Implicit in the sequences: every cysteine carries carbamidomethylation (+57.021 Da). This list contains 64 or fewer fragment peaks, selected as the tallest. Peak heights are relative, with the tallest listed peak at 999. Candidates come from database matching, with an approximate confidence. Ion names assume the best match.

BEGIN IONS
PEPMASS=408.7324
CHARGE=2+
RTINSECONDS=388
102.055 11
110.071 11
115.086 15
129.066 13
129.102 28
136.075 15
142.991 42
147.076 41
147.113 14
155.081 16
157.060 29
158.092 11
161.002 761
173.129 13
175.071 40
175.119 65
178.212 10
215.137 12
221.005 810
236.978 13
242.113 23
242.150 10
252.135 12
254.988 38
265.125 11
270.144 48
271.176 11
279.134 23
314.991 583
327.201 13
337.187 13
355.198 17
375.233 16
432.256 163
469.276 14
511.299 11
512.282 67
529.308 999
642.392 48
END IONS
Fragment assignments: {"147.076": "a2", "157.060": "b2-18", "158.092": "y1-17", "175.071": "b2", "175.119": "y1", "242.113": "internal PGS", "270.144": "b3-18", "271.176": "y2-17", "355.198": "internal SLPG", "375.233": "y3", "432.256": "y4", "511.299": "y5-18", "512.282": "y5-17", "529.308": "y5", "642.392": "y6"}
Interpretation: SSLPGSLR
How sure: almost certain
Molecular formula: C34H61N11O12 | Monoisotopic mass: 815.4501 Da | Intensity explained: 39% | Bond coverage: 5 of 7 | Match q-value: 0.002 | Order taken from the database: S6-L7

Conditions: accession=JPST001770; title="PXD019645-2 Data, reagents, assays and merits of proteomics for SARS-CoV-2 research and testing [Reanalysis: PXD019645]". Enzyme used for proteolysis: trypsin. Instrument = Orbitrap Fusion Lumos.